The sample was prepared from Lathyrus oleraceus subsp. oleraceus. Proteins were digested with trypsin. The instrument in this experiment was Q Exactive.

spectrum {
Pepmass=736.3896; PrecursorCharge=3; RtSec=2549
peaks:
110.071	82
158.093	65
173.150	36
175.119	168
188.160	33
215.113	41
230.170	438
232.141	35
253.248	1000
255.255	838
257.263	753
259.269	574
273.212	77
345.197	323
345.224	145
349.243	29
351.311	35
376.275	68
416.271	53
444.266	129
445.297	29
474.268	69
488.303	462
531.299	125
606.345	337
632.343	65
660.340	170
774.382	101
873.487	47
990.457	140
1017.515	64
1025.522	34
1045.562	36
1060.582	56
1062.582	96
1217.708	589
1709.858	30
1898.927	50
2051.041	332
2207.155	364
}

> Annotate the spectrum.
* 175.12 = y1 +R
* 232.14 = y2 +G
* 345.22 = y3 +L
* 474.27 = y4 +E
* 1217.71 = y9
* 345.20 = b1 +(+229.16)-D
* 444.27 = b2 +V
* 531.30 = b3 +S
* 660.34 = b4 +E
* 774.38 = b5 +N
* 990.46 = b7 +TD
* 158.09 = y1-NH3
* 215.11 = y2-NH3
* 416.27 = a2
* 632.34 = a4
* 2207.16 = precursor
* 230.17 = whole tag

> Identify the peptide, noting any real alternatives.
(+229.16)-DVSENTDGLSK(+229.16)EELGR
Probability: 0.99

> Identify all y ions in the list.
y1, y2, y3, y4 and y9.

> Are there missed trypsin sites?
Missed cleavages: 1; C-terminal to K11.

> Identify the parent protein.
Glucosidase 2 subunit beta (KIW84_073428, A0A9D4VNM4, Pisum sativum), residues 331 to 346.

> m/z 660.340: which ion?
That peak, m/z 660.340, is b4: the first 4 residues (DVSE), charge 1+.